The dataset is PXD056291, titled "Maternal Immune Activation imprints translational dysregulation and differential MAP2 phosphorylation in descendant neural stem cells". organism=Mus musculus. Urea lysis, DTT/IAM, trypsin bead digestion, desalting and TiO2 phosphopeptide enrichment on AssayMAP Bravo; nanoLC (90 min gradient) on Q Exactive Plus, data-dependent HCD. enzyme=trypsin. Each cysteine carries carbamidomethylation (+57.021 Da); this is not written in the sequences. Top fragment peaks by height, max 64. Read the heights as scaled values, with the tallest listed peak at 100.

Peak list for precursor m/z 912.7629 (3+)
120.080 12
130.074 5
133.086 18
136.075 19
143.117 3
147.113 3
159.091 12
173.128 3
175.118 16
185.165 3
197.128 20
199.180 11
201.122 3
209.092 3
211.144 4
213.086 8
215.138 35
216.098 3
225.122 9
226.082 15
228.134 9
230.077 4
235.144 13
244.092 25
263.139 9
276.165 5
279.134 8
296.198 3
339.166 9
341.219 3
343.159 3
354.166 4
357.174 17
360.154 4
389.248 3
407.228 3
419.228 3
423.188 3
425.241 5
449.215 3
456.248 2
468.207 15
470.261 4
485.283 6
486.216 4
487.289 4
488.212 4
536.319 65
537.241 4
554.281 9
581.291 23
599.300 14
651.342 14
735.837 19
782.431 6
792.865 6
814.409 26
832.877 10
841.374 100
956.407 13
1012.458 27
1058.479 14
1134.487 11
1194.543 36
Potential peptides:
  EIENLILNDPDFQHEDYN(deam)FLTR (confidence 0.98)
Modifications: deamidation on N18
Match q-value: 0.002
Neutral mass: 2735.267 Da
Labelled peaks:
* 175.118 = y1
* 276.165 = y2
* 389.248 = y3
* 536.319 = y4
* 651.342 = y5
* 814.409 = y6
* 1058.479 = y8
* 735.837 = y11^2
* 956.407 = y15^2
* 486.216 = b4
* 599.300 = b5
* 130.074 = y2-17^2
* 832.877 = y13-18^2
* 225.122 = b2-18
* 354.166 = b3-18
* 468.207 = b4-18
* 581.291 = b5-18
* 215.138 = a2
* 213.086 = int(DP)
* 216.098 = int(EN-28)
* 226.082 = int(EN-18)
* 228.134 = int(NL)
* 230.077 = int(ND)
* 244.092 = int(EN)
* 339.166 = int(IEN-18)
* 341.219 = int(NLI)
* 343.159 = int(LND)
* 357.174 = int(IEN)
* 360.154 = int(PDF)
* 470.261 = int(IENL)
* 488.212 = int(PDFQ)
* 120.080 = immonium F
* 136.075 = immonium Y